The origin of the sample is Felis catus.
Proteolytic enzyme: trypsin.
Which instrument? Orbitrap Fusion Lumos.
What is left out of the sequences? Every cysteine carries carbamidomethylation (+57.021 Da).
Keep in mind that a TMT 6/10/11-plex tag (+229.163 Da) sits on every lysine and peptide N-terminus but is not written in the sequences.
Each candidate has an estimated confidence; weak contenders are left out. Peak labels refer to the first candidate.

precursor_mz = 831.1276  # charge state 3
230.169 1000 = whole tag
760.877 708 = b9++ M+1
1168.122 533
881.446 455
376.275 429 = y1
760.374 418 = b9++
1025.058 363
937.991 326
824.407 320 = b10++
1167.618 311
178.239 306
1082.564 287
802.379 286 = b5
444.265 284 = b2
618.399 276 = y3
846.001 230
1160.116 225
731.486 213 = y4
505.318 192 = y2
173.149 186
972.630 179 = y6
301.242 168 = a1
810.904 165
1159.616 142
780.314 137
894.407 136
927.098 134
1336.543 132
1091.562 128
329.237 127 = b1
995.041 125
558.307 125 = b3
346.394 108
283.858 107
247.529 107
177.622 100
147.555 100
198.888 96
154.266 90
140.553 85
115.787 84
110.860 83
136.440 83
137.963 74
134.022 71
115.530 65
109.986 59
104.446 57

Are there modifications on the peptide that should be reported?
No, there is none to report.

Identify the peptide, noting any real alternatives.
  VDNEDMNKDQILLEK - 99%

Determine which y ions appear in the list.
y1, y2, y3, y4 and y6.